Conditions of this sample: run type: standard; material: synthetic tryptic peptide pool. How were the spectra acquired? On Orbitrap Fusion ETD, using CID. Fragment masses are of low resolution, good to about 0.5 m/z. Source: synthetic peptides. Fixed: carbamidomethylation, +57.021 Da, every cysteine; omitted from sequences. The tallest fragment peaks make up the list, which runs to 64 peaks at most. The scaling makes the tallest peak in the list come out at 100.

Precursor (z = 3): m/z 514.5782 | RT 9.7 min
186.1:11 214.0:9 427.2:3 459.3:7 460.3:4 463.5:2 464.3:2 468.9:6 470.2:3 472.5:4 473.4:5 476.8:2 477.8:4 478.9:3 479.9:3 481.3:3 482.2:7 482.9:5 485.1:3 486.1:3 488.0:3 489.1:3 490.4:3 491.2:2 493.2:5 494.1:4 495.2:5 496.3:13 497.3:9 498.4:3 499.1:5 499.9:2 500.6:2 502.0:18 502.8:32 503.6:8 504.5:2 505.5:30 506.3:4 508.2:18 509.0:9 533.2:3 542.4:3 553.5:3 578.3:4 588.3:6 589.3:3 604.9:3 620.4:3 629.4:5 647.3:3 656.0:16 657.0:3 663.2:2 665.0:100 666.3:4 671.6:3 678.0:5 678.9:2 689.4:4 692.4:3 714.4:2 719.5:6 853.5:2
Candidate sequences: {"NVAEHSNTTEGPTGK": "high"}
PTMs: none; Calculated mass: 1540.7118 Da; Error: +0.7 ppm; Backbone bonds with an ion: 5 of 14; Measured neutral mass: 1540.713 Da; Specificity: one end was not made by the enzyme; Residues the ladder does not order: N1-V2, A3-H5, S6-T8, G11-K15
Annotated peaks:
459.3: y5
588.3: y6
496.3: y10(2+)
665.0: y13(2+)
214.0: b2
853.5: b8
656.0: y13-H2O(2+)
186.1: a2 or y2-H2O
589.3: y6 13C